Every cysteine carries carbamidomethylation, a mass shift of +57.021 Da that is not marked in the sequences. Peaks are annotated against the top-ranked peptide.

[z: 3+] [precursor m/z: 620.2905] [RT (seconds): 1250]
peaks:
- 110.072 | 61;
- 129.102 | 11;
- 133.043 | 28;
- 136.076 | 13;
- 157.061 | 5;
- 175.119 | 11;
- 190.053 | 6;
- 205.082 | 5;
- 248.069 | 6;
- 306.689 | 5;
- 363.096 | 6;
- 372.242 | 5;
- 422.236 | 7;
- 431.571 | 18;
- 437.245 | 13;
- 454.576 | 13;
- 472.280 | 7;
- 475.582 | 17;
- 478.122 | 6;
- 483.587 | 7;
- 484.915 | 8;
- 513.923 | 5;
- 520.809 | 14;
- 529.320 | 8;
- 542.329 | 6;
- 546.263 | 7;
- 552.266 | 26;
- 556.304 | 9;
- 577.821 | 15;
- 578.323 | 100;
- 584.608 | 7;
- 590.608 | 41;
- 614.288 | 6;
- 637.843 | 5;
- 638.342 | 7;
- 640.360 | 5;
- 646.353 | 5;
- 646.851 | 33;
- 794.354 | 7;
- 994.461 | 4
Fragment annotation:
- imm. H, 110.07
- imm. C(cam), 133.04
- y2, 205.08
- int(CS), 248.07
- int(CSD), 363.10
- b8++, 472.28
- int(CSDD), 478.12
- b9++, 520.81
- b10++, 578.32
- precursor-H2O+++, 614.29
- b11-H2O++, 637.84
- b11-NH3++, 638.34
- b11++, 646.85
Peptide call: DR[+10.0083]R[+10.0083]PLLTAPDHCSDDA
Probability correct: 55%
Could also be: something else (45%)

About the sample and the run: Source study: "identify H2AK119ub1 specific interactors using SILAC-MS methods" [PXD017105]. Derived from Homo sapiens. Recorded for this sample: strain: HEK293T; material: nuclear extract pull-down; extract: mononucleosome pull-down, in-gel digest; bait: H2AK119ub1 mononucleosome and unmodified H2A mononucleosome mixed. Protein digestion was performed with trypsin. Instrument: Q Exactive, HCD.